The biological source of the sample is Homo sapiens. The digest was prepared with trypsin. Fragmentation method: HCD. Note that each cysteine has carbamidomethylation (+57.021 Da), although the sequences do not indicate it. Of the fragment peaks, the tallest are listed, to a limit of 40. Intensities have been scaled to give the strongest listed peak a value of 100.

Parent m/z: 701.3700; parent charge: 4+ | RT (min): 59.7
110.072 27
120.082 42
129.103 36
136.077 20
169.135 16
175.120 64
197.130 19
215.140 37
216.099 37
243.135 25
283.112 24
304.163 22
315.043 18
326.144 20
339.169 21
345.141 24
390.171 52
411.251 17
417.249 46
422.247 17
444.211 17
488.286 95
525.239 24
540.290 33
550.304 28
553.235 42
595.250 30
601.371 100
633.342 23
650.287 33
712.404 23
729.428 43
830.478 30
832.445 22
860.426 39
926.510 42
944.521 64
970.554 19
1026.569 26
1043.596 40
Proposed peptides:
  LEM[+15.9949]YPPLNQTLSQEVVNTQLALER (confidence 99%)
Modified residues: oxidation on M3 | Molecular formula: C122H200N32O41S | Monoisotopic mass: 2801.4269 Da | Precursor mass error: +8.5 ppm | Bond coverage: 14 of 23 | From protein: Centrosomal protein of 76 kDa (CEP76, Q8TAP6) | Protein positions: 250-273 | Organism: Homo sapiens | Measured neutral mass: 2801.451 Da | Residues the ladder does not order: L1-E2, P6-L7, N8-V15
Identified fragments: y1 at 175.120; y2 at 304.163; y3 at 417.249; y4 at 488.286; y5 at 601.371; y6 at 729.428; y7 at 830.478; y8 at 944.521; y9 at 1043.596; b2 at 243.135; b3 at 390.171; b4 at 553.235; b5 at 650.287; b7 at 860.426; y6-NH3 at 712.404; y8-H2O at 926.510; y9-NH3 at 1026.569; a2 at 215.140; a4 at 525.239; SQ internal at 216.099; SQE internal at 345.141; SQEV internal at 444.211; PPLNQ internal at 550.304; immonium Y at 136.077